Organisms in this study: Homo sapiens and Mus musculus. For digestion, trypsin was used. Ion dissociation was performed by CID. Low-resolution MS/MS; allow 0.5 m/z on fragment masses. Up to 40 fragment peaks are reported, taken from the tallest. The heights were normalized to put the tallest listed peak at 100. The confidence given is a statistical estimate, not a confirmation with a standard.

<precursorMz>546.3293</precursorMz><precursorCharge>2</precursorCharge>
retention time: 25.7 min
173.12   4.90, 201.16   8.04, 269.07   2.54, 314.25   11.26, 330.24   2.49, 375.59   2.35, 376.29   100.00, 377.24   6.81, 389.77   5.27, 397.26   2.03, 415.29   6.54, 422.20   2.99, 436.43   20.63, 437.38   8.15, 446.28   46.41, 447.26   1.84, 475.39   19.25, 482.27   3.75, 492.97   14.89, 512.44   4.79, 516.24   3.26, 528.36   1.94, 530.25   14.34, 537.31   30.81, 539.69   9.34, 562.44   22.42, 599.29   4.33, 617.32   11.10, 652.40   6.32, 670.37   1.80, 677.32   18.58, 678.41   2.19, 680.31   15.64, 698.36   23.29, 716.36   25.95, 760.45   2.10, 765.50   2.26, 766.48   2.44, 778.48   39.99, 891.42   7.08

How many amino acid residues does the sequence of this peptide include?
Number of residues: 8.

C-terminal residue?
K, lysine.

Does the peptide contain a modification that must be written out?
Yes. Modification entry: a TMT 6/10/11-plex tag on K8.

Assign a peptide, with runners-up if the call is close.
SIITDSVK(tmt) [0.99]

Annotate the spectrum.
376.29 y1, 475.39 y2, 562.44 y3, 677.32 y4, 778.48 y5, 389.77 y5 2+, 891.42 y6, 446.28 y6 2+, 201.16 b2, 314.25 b3, 415.29 b4, 530.25 b5, 617.32 b6, 716.36 b7, 330.24 y4-H2O 2+, 760.45 y5-H2O, 397.26 b4-H2O, 512.44 b5-H2O, 599.29 b6-H2O, 698.36 b7-H2O, 173.12 a2, 537.31 prec-H2O 2+, 377.24 y1 M+1, 678.41 y4 M+1

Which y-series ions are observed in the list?
y1, y2, y3, y4, y5 and y6.

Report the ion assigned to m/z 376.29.
It is y1 at m/z 376.29: the last residue (K), charge 1+.

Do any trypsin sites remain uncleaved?
None.

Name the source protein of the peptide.
Importin-9 (Ipo9, Q91YE6, Mus musculus), residues 459 to 466.